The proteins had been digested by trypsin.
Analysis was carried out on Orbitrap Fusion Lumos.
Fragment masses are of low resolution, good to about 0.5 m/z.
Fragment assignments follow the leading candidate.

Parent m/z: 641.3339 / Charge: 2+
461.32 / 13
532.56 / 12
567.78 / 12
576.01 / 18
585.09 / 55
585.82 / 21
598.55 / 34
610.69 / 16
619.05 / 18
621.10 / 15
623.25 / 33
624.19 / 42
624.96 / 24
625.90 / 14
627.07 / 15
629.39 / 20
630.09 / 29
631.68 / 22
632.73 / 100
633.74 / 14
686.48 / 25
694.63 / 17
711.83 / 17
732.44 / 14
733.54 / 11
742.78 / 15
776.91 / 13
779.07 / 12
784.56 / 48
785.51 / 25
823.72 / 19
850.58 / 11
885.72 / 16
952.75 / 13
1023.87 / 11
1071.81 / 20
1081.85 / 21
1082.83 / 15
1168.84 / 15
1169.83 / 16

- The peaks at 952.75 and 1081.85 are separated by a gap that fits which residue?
  They sit 129.10 apart, and that matches glutamate (E) (residue mass 129.04).

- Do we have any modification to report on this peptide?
  None to report.

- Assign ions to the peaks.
  - 585.09: y10++
- 632.73: precursor-H2O++
- 694.63: y6
- 823.72: y7
- 850.58: b7
- 952.75: y8
- 1081.85: y9
- 1082.83: y9 13C
- 1168.84: y10

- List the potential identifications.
  ISEEEYVTAIK (secure)